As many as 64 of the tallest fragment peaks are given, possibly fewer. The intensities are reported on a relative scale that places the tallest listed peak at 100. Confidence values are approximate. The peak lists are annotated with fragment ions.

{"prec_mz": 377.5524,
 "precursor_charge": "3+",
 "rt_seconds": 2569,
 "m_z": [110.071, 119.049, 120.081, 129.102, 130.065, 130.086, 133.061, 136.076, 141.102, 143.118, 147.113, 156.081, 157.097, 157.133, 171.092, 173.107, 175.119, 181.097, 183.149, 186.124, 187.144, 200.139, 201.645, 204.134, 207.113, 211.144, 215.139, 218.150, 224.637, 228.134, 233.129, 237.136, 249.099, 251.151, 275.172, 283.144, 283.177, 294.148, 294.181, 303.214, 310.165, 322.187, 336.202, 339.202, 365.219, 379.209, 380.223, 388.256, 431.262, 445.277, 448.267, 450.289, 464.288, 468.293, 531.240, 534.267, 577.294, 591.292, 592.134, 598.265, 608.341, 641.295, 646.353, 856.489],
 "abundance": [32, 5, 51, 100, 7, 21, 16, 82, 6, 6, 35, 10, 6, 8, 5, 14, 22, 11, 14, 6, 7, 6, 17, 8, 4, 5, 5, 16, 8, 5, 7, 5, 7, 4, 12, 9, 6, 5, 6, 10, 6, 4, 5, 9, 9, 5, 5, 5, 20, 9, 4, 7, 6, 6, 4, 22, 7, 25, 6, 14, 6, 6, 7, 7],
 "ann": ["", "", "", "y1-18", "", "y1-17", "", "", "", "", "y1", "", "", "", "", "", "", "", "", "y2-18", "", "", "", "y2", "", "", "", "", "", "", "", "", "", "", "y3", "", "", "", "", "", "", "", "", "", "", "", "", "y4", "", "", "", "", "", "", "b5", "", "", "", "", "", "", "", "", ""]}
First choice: KEGDTVLIAGK
Estimated confidence: probable
Molecular formula: C49H87N13O17 | Error: +1.0 ppm | Intensity explained: 23% | Bonds covered: 5 of 10 | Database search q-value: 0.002 | Neutral mass: 1129.635 Da | Termini: one end was not made by the enzyme | Residues the ladder does not order: K1-T5, V6-L7

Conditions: The peptides come from proteins digested with trypsin. Run on Orbitrap Exploris 480, fragmented with HCD.